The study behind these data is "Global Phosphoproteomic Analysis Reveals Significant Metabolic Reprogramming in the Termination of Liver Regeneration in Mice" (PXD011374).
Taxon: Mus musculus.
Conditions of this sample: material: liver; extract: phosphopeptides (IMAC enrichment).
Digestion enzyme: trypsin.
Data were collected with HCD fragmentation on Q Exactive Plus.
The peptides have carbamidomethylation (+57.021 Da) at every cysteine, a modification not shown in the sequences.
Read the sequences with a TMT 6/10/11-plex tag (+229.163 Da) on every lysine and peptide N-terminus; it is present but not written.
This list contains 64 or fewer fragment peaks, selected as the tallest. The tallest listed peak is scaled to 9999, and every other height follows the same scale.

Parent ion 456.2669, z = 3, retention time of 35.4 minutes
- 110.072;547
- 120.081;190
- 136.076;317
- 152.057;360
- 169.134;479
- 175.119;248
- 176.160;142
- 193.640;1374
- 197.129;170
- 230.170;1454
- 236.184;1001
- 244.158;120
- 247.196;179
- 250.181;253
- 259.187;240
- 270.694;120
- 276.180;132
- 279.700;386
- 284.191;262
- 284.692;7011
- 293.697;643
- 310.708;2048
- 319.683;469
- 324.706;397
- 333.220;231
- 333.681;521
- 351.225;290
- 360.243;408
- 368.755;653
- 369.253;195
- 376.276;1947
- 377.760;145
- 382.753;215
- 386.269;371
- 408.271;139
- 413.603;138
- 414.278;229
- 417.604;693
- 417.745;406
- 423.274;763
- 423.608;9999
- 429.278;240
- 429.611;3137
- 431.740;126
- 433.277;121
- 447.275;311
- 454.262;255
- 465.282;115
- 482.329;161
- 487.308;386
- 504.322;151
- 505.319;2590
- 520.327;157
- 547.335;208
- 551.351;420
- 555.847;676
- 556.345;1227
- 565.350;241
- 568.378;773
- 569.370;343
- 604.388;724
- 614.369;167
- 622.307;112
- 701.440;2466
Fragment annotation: int. PV-CO at 169.134, b1++ at 193.640, int. PV at 197.129, whole tag at 230.170, y2-H2O++ at 244.158, b2++ at 250.181, b3-H3PO4++ at 284.692, b4-H3PO4++ at 333.220, b3++ at 333.681, y4++ at 351.225, y1 at 376.276, b5-H3PO4++ at 382.753, b1 at 386.269, precursor-H3PO4+++ at 423.608, b5++ at 431.740, b6-H3PO4++ at 447.275, b2-NH3 at 482.329, y2-H2O at 487.308, y2 at 505.319, b3-H3PO4 at 568.378, y3 at 604.388, y4 at 701.440
Ranked matches:
1) RLS[Phospho]PVEK, confident
Formula: C52[13C]8H106N13[15N]2O18P | Calculated mass: 1365.7787 Da | Explained intensity: 63% | Bond coverage: 6 of 6 | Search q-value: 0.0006 | Neutral mass: 1365.779 Da